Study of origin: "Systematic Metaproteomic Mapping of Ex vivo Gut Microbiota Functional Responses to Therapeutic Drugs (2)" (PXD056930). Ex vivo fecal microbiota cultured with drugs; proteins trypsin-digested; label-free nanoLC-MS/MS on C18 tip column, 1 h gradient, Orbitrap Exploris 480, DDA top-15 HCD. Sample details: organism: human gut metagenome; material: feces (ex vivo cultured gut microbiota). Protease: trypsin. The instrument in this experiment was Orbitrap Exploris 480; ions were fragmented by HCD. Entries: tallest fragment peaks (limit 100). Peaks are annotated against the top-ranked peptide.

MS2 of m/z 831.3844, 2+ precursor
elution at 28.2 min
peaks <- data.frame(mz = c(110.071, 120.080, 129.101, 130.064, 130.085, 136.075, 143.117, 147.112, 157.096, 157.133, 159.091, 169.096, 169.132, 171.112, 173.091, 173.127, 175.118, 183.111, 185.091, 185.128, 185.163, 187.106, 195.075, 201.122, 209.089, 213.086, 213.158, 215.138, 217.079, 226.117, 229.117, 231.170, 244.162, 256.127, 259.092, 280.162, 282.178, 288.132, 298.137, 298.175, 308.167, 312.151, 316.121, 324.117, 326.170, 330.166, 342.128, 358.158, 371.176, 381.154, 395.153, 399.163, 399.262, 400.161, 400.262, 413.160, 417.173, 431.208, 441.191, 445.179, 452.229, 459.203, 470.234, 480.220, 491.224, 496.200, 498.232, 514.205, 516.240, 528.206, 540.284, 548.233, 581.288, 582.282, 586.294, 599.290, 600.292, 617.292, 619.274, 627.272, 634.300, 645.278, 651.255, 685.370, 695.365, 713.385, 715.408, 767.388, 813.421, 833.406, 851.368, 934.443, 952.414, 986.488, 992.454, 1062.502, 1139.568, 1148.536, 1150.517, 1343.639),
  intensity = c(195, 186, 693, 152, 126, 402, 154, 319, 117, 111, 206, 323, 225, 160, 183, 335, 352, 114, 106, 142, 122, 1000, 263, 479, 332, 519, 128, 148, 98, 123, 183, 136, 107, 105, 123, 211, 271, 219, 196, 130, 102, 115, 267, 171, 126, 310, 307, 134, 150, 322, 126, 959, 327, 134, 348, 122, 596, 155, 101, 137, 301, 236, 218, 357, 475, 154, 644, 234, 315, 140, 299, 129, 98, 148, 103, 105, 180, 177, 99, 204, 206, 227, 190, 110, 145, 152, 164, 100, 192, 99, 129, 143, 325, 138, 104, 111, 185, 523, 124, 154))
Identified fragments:
147.112	y1 +K
491.224	y4 +PC[+57.0215]S
651.255	y5 +C[+57.0215]
851.368	y7 +SL
952.414	y8 +T
1148.536	y10 +PV
342.128	b3 +[-17.0265]-QET
413.160	b4 +A
514.205	b5 +T
129.101	y1-H2O
130.085	y1-NH3
324.117	b3-H2O
395.153	b4-H2O
496.200	b5-H2O
213.086	a2
Interpretation: [-17.0265]-QETATPVTSLC[+57.0215]PC[+57.0215]SK
Reliability: 85%
Runners-up: [-17.0265]-QTEATPVTSLC[+57.0215]PC[+57.0215]SK, probability 5%
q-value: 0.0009 | Neutral mass: 1660.754 Da